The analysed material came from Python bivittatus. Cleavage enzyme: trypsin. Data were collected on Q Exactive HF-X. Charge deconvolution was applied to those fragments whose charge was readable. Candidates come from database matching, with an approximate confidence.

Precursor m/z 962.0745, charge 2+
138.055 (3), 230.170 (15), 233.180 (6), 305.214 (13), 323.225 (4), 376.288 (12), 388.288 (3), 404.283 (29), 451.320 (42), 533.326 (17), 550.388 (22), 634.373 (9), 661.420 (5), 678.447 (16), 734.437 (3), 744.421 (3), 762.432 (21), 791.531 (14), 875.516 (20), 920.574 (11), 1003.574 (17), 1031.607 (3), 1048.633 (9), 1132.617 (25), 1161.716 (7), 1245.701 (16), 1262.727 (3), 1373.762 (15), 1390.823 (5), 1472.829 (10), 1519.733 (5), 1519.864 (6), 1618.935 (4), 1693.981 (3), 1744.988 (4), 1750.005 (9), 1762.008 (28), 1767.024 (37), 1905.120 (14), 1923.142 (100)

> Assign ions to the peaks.
305.214 intact tag; 376.288 a1; 404.283 b1; 451.320 y1; 533.326 b2; 550.388 y2; 634.373 b3; 661.420 y3-NH3; 678.447 y3; 734.437 a4; 744.421 b4-H2O; 762.432 b4; 791.531 y4; 875.516 b5; 920.574 y5; 1003.574 b6; 1031.607 y6-NH3; 1048.633 y6; 1132.617 b7; 1161.716 y7; 1245.701 b8; 1373.762 b9; 1390.823 y9; 1472.829 b10; 1519.864 y10; 1923.142 prec

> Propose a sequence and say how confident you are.
[+304.2071]-VETQLQELQVK[+304.2071] [0.99]